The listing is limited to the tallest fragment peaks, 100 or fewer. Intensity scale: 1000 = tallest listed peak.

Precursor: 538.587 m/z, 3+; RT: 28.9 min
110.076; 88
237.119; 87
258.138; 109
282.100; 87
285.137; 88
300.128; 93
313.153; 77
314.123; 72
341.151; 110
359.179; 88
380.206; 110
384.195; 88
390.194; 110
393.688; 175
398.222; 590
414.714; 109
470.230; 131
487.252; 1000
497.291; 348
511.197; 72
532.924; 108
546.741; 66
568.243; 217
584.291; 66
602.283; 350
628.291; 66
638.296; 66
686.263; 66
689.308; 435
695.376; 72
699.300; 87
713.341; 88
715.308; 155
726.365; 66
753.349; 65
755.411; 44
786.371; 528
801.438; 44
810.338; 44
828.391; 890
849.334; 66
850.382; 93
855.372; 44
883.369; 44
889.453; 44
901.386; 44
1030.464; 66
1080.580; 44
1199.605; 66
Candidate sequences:
- LFHVSEDPSDPNEK: firm
Elemental formula: C70H104N18O26 | Calculated monoisotopic mass: 1612.7369 Da | Bond coverage: 8 of 13 | Organism: Mus musculus | Order not shown by the fragments: L1-H3, S5-E6, N12-K14
Fragment matches: 285.137 -> FH internal | 380.206 -> b3-18 | 390.194 -> y3 | 393.688 -> y7^2 | 398.222 -> b3 | 470.230 -> y4-17 | 487.252 -> y4 | 497.291 -> b4 | 532.924 -> prec-17^3 | 602.283 -> y5 | 689.308 -> y6 | 786.371 -> y7 | 828.391 -> b7 | 883.369 -> y8-18 | 901.386 -> y8

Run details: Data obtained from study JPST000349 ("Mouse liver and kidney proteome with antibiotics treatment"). Material from Mus musculus was analysed. Protein cleavage by trypsin. Analysis was carried out on TripleTOF 5600.